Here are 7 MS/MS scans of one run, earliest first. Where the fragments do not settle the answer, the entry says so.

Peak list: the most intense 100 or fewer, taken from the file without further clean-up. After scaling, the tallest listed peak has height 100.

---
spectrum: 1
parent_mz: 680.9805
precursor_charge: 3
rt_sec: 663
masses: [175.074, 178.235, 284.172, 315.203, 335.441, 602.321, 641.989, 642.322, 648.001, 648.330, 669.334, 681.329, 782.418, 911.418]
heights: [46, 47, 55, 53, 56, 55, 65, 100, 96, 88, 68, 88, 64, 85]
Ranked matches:
1. VRPNSDLSNSTGQS[Phospho]PHHK 45%
2. VRPNSDLSNS[Phospho]TGQSPHHK 5%
3. VRPNSDLS[Phospho]NSTGQSPHHK 5%
Annotation, taking the likeliest candidate: 284.172: y2, 669.334: b6, 782.418: b7

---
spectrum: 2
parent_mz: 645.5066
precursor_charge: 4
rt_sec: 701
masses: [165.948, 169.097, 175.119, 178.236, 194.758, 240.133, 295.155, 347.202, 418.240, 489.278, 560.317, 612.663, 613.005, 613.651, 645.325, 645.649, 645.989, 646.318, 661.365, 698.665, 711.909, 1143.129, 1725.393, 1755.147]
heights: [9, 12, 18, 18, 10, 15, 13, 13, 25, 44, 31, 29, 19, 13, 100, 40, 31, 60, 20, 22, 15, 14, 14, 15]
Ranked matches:
1. HS[Phospho]DSGSDSKHDATAS[Phospho]SSTTAAATAR 5%
2. HS[Phospho]DSGSDSKHDATASSS[Phospho]TTAAATAR 5%
3. HS[Phospho]DSGSDS[Phospho]KHDATASSSTTAAATAR 5%
4. HS[Phospho]DSGSDSKHDATASS[Phospho]STTAAATAR 5%
Annotation, taking the likeliest candidate: 175.119: y1, 347.202: y3, 418.240: y4, 489.278: y5, 560.317: y6, 661.365: y7

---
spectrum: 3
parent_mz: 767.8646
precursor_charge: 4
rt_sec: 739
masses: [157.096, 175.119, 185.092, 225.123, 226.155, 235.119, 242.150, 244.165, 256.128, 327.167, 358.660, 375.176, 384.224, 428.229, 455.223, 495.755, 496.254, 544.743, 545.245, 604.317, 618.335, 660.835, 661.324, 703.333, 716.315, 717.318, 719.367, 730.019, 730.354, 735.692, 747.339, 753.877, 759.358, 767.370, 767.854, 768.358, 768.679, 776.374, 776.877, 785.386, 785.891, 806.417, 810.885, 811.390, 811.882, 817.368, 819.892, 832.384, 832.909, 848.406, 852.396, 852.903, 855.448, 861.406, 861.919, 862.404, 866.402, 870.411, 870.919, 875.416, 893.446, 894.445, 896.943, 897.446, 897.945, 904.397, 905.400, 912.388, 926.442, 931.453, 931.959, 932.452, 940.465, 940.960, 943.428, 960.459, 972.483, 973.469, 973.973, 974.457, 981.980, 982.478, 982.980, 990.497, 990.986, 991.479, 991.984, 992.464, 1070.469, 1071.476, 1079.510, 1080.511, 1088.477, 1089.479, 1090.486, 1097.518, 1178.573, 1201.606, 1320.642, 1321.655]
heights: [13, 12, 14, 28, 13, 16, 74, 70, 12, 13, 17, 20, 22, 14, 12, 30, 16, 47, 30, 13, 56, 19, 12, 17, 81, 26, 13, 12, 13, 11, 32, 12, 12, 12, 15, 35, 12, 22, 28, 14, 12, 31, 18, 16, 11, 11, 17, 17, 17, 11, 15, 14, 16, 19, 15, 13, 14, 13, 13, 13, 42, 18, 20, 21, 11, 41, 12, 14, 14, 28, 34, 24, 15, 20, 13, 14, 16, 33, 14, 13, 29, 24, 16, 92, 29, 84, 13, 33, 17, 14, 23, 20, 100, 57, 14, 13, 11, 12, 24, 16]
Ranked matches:
1. LQSGETAKEEKHPASAQSTPSSTPHAS[Phospho]PK 99%
Annotation: 157.096: y3-H3PO4^2, 185.092: PS internal, 225.123: b2-NH3, 226.155: y2-H2O, 235.119: HP internal, 242.150: b2, 244.165: y2, 256.128: PAS internal, 327.167: PASA internal, 358.660: y6^2, 384.224: y4-H3PO4, 455.223: PASAQ internal, 495.755: y10-H3PO4^2, 496.254: y10-H3PO4^2 isotope, 544.743: y10^2, 545.245: y10^2 isotope, 618.335: y6-H3PO4, 660.835: b12-H2O^2, 661.324: b12-NH3^2, 716.315: y6, 717.318: y6 isotope, 753.877: b14^2, 806.417: y8-H3PO4, 817.368: y7, 832.909: b16^2, 893.446: y9-H3PO4, 894.445: y9-H3PO4 isotope, 896.943: b17^2, 897.446: b17^2 isotope, 897.945: b17^2 2nd isotope, 904.397: y8, 905.400: y8 isotope, 926.442: b9-H2O, 931.453: b18-H2O^2, 931.959: b18-H2O^2 isotope, 940.465: b18^2, 940.960: b18^2 isotope, 981.980: b19-H2O^2, 982.478: b19-H2O^2 isotope, 982.980: b19-H2O^2 2nd isotope, 990.497: y10-H3PO4, 990.986: b19^2, 1070.469: y10-H2O, 1071.476: y10-H2O isotope, 1088.477: y10, 1089.479: y10 isotope, 1090.486: y10 2nd isotope, 1178.573: y12-H3PO4, 1201.606: b11, 1320.642: b12-H2O, 1321.655: b12-H2O isotope

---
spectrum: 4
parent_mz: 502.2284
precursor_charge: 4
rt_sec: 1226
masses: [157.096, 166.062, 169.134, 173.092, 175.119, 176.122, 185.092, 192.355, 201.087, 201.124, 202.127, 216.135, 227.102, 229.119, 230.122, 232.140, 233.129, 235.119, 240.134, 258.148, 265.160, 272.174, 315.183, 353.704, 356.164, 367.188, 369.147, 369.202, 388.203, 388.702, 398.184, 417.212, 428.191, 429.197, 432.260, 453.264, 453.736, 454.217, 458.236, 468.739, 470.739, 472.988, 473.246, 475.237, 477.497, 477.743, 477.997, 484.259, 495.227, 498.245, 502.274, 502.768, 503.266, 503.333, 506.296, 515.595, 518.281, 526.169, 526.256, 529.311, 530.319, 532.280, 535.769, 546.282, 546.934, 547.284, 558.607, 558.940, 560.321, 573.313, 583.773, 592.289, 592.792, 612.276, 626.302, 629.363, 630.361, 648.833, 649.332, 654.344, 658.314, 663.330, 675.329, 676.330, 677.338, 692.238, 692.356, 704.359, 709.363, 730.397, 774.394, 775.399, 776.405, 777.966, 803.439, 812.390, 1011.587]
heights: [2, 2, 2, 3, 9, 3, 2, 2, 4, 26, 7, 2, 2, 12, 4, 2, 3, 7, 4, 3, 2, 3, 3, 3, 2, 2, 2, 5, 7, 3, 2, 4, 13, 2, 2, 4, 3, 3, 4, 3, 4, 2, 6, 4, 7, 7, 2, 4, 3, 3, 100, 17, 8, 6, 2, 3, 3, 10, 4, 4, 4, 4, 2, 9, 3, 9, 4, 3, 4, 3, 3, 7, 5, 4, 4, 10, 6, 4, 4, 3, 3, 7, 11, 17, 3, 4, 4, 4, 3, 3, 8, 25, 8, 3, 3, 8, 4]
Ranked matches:
1. RS[Phospho]SDPSLNEKWQEHGR 65%
2. RSS[Phospho]DPSLNEKWQEHGR 35%
Annotation, taking the likeliest candidate: 175.119: y1, 176.122: y1 isotope, 232.140: y2, 369.202: y3, 398.184: y6-NH3^2, 428.191: b4-H3PO4, 429.197: b4-H3PO4 isotope, 470.739: y7^2, 477.743: precursor-H3PO4^4, 477.997: precursor-H3PO4^4 isotope, 498.245: y4, 526.169: b4, 526.256: y8-H2O^2, 583.773: y9-NH3^2, 592.289: y9^2, 592.792: y9^2 isotope, 612.276: b6-H3PO4, 626.302: y5, 648.833: y10^2, 649.332: y10^2 isotope, 692.238: b6-H2O, 692.356: y11^2, 812.390: y6

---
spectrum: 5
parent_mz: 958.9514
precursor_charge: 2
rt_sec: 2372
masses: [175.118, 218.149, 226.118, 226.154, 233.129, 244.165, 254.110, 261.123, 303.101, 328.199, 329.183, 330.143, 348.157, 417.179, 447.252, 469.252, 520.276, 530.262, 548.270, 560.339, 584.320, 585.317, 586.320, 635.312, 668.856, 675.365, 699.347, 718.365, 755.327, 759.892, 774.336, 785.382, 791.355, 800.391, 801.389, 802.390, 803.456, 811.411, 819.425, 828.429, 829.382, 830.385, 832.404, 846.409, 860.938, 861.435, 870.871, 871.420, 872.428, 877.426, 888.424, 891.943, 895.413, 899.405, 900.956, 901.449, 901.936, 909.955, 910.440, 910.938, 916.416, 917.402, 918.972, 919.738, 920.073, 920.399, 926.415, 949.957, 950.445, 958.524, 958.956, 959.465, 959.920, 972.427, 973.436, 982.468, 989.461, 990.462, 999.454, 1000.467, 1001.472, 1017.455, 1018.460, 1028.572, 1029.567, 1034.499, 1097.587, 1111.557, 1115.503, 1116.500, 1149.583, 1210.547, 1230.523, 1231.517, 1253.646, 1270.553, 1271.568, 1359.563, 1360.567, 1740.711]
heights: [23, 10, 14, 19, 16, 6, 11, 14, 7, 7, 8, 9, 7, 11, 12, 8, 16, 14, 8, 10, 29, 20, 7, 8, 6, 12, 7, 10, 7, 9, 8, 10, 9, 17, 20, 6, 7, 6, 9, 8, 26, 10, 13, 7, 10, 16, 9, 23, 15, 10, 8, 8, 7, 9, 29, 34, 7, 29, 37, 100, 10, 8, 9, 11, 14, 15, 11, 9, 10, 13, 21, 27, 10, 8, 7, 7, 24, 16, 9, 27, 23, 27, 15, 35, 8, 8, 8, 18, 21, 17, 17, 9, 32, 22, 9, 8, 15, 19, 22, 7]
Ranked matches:
1. YPSSISSS[Phospho]PQKDLTQAK 90%
Annotation: 218.149: y2, 233.129: a2, 261.123: b2, 328.199: y3-H2O, 329.183: y3-NH3, 330.143: b3-H2O, 348.157: b3, 417.179: b4-H2O, 447.252: y4, 520.276: a5, 530.262: b5-H2O, 548.270: b5, 560.339: y5, 635.312: b6, 675.365: y6, 785.382: y14^2, 791.355: b8-H3PO4, 801.389: b15-H3PO4^2, 803.456: y7, 828.429: y16-H3PO4^2, 877.426: y16^2, 888.424: b9-H3PO4, 909.955: precursor-H3PO4^2, 949.957: precursor-H2O^2, 950.445: precursor-NH3^2, 958.956: precursor^2, 959.465: precursor^2 isotope, 1028.572: y9, 1029.567: y9 isotope, 1097.587: y10-H3PO4

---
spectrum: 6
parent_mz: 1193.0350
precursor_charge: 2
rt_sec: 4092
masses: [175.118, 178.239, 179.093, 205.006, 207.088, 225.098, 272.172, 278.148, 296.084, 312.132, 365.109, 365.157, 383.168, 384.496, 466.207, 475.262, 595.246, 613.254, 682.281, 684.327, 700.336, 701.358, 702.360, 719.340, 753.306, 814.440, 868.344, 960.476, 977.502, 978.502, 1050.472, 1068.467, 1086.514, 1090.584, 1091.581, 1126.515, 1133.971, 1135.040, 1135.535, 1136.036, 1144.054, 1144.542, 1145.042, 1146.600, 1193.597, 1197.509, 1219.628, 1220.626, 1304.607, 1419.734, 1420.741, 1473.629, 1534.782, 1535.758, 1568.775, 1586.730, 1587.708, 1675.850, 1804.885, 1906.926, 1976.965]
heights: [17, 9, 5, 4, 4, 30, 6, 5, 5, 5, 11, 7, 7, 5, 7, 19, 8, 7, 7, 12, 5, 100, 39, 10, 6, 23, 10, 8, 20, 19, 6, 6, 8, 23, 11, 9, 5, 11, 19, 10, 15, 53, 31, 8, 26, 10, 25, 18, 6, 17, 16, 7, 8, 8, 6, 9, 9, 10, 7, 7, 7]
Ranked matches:
1. HSSATES[Phospho]ADSIEIYIPEAQTR 90%
2. HSSAT[Phospho]ESADSIEIYIPEAQTR 5%
Annotation, taking the likeliest candidate: 175.118: y1, 207.088: b2-H2O, 225.098: b2, 312.132: b3, 365.157: b4-H2O, 383.168: b4, 466.207: b5-H2O, 475.262: y4, 595.246: b6-H2O, 613.254: b6, 682.281: b7-H3PO4, 684.327: y6-NH3, 701.358: y6, 702.360: y6 isotope, 753.306: b8-H3PO4, 814.440: y7, 868.344: b9-H3PO4, 960.476: y8-NH3, 977.502: y8, 978.502: y8 isotope, 1068.467: b11-H3PO4, 1090.584: y9, 1091.581: y9 isotope, 1144.054: precursor-H3PO4^2, 1197.509: b12-H3PO4, 1219.628: y10, 1220.626: y10 isotope, 1419.734: y12, 1420.741: y12 isotope, 1473.629: b14-H3PO4, 1534.782: y13, 1586.730: b15-H3PO4

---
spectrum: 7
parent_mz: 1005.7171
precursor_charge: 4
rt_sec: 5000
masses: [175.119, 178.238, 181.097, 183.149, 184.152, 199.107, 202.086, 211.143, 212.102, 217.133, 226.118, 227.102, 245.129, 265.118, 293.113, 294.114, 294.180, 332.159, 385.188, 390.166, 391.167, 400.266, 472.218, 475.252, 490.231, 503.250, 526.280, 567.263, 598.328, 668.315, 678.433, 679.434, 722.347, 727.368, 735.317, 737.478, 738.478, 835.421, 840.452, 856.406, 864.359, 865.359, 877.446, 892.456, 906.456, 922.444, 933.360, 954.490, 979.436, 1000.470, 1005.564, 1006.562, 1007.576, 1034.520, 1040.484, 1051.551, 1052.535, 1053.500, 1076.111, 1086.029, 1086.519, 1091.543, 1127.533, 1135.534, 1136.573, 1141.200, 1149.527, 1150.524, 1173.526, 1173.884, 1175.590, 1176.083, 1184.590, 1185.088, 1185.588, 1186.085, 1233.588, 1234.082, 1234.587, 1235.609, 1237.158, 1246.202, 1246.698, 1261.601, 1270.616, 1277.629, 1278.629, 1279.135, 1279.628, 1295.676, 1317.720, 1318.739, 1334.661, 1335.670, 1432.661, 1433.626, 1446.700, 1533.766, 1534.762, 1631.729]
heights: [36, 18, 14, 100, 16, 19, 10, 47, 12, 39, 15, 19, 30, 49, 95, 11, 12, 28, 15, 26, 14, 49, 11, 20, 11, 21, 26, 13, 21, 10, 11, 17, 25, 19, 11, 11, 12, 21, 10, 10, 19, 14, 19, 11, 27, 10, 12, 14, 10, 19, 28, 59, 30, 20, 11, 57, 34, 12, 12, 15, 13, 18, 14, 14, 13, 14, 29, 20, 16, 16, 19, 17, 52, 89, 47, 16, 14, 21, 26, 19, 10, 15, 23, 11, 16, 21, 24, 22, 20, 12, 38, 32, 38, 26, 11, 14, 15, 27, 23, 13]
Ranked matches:
1. YEPIPFSASMNESTPTGITDHIAQGPEPNLEES[Phospho]PKR 99%
Annotation: 175.119: y1, 265.118: a2, 293.113: b2, 294.114: b2 isotope, 332.159: PFS internal, 390.166: b3, 391.167: b3 isotope, 400.266: y3, 475.252: a4, 490.231: PFSAS internal, 503.250: b4, 526.280: y9-H3PO4^2, 567.263: y4, 598.328: y5-H3PO4, 727.368: y6-H3PO4, 840.452: y7-H3PO4, 856.406: y23^3, 892.456: y16-H3PO4^2, 954.490: y8-H3PO4, 1040.484: y18-H2O^2, 1051.551: y9-H3PO4, 1149.527: y9, 1150.524: y9 isotope, 1184.590: y22-H3PO4^2, 1185.088: y22-H3PO4^2 isotope, 1185.588: y22-H3PO4^2 2nd isotope, 1186.085: y22-H3PO4^2 3rd isotope, 1233.588: y22^2, 1234.082: y22^2 isotope, 1234.587: y22^2 2nd isotope, 1278.629: y24-H3PO4^2, 1279.135: y24-H3PO4^2 isotope, 1279.628: y24-H3PO4^2 2nd isotope, 1334.661: y12-H3PO4, 1335.670: y12-H3PO4 isotope, 1432.661: y12, 1533.766: y14-H3PO4, 1534.762: y14-H3PO4 isotope, 1631.729: y14

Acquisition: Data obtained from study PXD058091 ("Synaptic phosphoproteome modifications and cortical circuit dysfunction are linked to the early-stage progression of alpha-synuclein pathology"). Source species: Mus musculus. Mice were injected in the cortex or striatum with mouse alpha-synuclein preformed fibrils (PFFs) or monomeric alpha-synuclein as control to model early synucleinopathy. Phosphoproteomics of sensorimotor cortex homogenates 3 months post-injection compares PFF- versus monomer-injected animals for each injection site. Recorded for this sample: strain: C57; material: sensorimotor cortex homogenate; treatment: alpha-synuclein preformed fibrils; time: 3 months post-injection; extract: phosphopeptide enrichment (PolyMAC). Proteins were digested with trypsin. How were the spectra acquired? On Orbitrap Fusion Lumos, using HCD.